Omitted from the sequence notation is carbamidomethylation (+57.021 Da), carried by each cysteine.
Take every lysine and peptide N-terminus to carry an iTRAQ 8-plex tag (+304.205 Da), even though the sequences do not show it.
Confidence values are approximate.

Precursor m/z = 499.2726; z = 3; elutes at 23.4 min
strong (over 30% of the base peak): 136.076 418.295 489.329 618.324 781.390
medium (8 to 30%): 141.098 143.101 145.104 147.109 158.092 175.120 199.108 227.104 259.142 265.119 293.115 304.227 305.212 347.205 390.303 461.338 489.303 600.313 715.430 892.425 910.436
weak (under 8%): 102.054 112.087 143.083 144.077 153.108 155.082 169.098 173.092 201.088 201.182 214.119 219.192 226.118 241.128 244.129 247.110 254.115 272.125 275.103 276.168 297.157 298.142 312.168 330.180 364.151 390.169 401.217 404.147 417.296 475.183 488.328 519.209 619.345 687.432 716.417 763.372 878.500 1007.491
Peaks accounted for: 418.295: b1 | 489.329: b2 | 136.076: imm(Y) | 781.390: y7 | 618.324: y6 | 715.430: b4 | 227.104: PE internal | 175.120: y1 | 199.108: PE-CO internal | 910.436: y8 | 305.212: cleaved tag | 259.142: y2-NH3 | 390.303: a1 | 347.205: y3 | 293.115: EY internal | 265.119: EY-CO internal | 892.425: y8-H2O | 461.338: a2 | 158.092: y1-NH3 | 600.313: y6-H2O | 330.180: y3-NH3 | 276.168: y2 | 364.151: YEA internal | 173.092: AT internal | 390.169: PEY internal | 143.083: AA internal | 272.125: EAA internal | 1007.491: y9 | 201.088: EA internal | 102.054: imm(E) | 169.098: AP internal | 275.103: EY-H2O internal | 401.217: y4-NH3 | 254.115: EAA-H2O internal | 214.119: AAA internal | 226.118: AAT-H2O internal | 155.082: AT-H2O internal | 244.129: AAT internal | 519.209: PEYE internal | 878.500: b5 | 763.372: y7-H2O | 112.087: imm(R-NH3) | 298.142: APE internal
Best match: LAPEYEAAATR (99%)
Share of listed intensity explained: 82%
Cleavages seen: 8 of 10
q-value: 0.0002
Measured neutral mass: 1494.796 Da
Order not shown by the fragments: E6-A8

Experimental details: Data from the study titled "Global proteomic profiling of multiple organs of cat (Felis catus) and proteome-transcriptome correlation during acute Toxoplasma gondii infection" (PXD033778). Sample origin: Felis catus. Protein digestion was performed with trypsin. MS/MS acquired on TripleTOF 5600.